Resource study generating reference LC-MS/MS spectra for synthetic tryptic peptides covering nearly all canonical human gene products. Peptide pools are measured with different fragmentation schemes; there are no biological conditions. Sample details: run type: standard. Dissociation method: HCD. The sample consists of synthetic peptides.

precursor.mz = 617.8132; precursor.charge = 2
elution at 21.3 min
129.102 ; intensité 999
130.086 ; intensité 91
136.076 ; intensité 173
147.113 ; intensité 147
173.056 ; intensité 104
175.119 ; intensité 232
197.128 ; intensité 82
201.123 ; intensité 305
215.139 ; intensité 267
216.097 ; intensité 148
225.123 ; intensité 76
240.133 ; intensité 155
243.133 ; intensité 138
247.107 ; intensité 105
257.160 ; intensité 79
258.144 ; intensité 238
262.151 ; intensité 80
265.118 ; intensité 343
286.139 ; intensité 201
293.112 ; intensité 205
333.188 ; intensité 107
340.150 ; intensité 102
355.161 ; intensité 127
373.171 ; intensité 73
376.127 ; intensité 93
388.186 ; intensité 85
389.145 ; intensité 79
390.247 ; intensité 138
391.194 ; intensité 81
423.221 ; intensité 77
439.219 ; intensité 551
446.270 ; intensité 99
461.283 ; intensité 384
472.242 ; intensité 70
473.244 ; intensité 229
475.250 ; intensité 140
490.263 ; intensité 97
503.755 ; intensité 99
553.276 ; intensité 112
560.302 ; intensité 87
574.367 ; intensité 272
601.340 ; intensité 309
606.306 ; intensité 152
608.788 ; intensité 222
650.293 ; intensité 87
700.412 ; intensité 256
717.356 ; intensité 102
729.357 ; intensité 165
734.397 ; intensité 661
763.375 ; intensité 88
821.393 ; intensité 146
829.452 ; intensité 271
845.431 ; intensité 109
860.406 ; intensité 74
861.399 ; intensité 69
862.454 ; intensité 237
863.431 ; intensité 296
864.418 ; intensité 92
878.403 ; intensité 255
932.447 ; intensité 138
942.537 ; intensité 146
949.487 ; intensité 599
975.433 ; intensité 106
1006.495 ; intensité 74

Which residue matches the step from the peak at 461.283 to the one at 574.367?
Observed difference: 113.084. Matching residue: leucine or isoleucine (L/I). Residue mass: 113.084.

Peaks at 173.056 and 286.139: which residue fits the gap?
A gap of 113.083 fits leucine or isoleucine (L/I), residue mass 113.084.

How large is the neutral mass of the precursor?
That works out to 1233.612 Da: (m/z − 1.00728) × 2.

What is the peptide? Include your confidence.
- DGLSQC[Carbamidomethyl]LASRK (0.99)

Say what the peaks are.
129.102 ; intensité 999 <y1-H2O>
130.086 ; intensité 91 <y1-NH3>
136.076 ; intensité 173 <n/a>
147.113 ; intensité 147 <y1>
173.056 ; intensité 104 <b2>
175.119 ; intensité 232 <n/a>
197.128 ; intensité 82 <n/a>
201.123 ; intensité 305 <n/a>
215.139 ; intensité 267 <n/a>
216.097 ; intensité 148 <n/a>
225.123 ; intensité 76 <n/a>
240.133 ; intensité 155 <n/a>
243.133 ; intensité 138 <n/a>
247.107 ; intensité 105 <n/a>
257.160 ; intensité 79 <n/a>
258.144 ; intensité 238 <a3>
262.151 ; intensité 80 <n/a>
265.118 ; intensité 343 <n/a>
286.139 ; intensité 201 <b3>
293.112 ; intensité 205 <n/a>
333.188 ; intensité 107 <n/a>
340.150 ; intensité 102 <n/a>
355.161 ; intensité 127 <b4-H2O>
373.171 ; intensité 73 <b4>
376.127 ; intensité 93 <int(SQC[Carbamidomethyl])>
388.186 ; intensité 85 <n/a>
389.145 ; intensité 79 <n/a>
390.247 ; intensité 138 <y3>
391.194 ; intensité 81 <n/a>
423.221 ; intensité 77 <y7-NH3(2+)>
439.219 ; intensité 551 <n/a>
446.270 ; intensité 99 <n/a>
461.283 ; intensité 384 <y4>
472.242 ; intensité 70 <n/a>
473.244 ; intensité 229 <n/a>
475.250 ; intensité 140 <y8(2+)>
490.263 ; intensité 97 <n/a>
503.755 ; intensité 99 <n/a>
553.276 ; intensité 112 <n/a>
560.302 ; intensité 87 <y10(2+)>
574.367 ; intensité 272 <y5>
601.340 ; intensité 309 <n/a>
606.306 ; intensité 152 <n/a>
608.788 ; intensité 222 <n/a>
650.293 ; intensité 87 <n/a>
700.412 ; intensité 256 <n/a>
717.356 ; intensité 102 <n/a>
729.357 ; intensité 165 <n/a>
734.397 ; intensité 661 <y6>
763.375 ; intensité 88 <n/a>
821.393 ; intensité 146 <n/a>
829.452 ; intensité 271 <n/a>
845.431 ; intensité 109 <y7-NH3>
860.406 ; intensité 74 <n/a>
861.399 ; intensité 69 <n/a>
862.454 ; intensité 237 <y7>
863.431 ; intensité 296 <n/a>
864.418 ; intensité 92 <n/a>
878.403 ; intensité 255 <n/a>
932.447 ; intensité 138 <n/a>
942.537 ; intensité 146 <n/a>
949.487 ; intensité 599 <y8>
975.433 ; intensité 106 <n/a>
1006.495 ; intensité 74 <n/a>

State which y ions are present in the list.
y1, y3, y4, y5, y6, y7, y8 and y10.

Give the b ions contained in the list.
b2, b3 and b4.

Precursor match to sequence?
From the calculated m/z, 617.8141, an error of -1.4 ppm follows.